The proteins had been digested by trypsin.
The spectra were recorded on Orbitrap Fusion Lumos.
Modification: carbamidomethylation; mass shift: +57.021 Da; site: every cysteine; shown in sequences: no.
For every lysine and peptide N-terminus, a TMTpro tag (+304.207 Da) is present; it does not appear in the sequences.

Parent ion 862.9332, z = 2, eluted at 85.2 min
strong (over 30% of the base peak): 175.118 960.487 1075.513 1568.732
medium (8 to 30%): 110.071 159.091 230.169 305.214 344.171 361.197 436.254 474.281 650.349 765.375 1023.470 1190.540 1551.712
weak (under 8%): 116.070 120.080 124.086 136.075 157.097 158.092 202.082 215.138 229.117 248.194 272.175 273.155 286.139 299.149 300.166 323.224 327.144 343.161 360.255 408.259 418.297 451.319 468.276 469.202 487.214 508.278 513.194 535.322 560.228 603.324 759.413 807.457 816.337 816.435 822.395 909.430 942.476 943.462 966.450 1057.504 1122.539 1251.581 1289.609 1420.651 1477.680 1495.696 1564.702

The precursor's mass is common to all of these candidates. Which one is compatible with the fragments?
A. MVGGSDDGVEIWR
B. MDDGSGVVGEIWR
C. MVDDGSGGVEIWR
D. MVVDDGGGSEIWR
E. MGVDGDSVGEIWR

(C)
Matched b and y ions stand at 13 for A, 10 for B, 20 for C, 10 for D and 10 for E.

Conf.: 0.99
Peak assignments: 175.118 y1, 361.197 y2, 474.281 y3, 603.324 y4, 759.413 y6, 816.435 y7, 960.487 y9, 1075.513 y10, 1190.540 y11, 1289.609 y12, 436.254 b1, 535.322 b2, 650.349 b3, 765.375 b4, 822.395 b5, 909.430 b6, 966.450 b7, 1023.470 b8, 1122.539 b9, 1251.581 b10, 158.092 y1-NH3, 344.171 y2-NH3, 942.476 y9-H2O, 943.462 y9-NH3, 1057.504 y10-H2O, 408.259 a1, 157.097 int GV, 202.082 int GSG, 229.117 int VE, 286.139 int GVE, 343.161 int GGVE, 159.091 Imm-W, 305.214 intact tag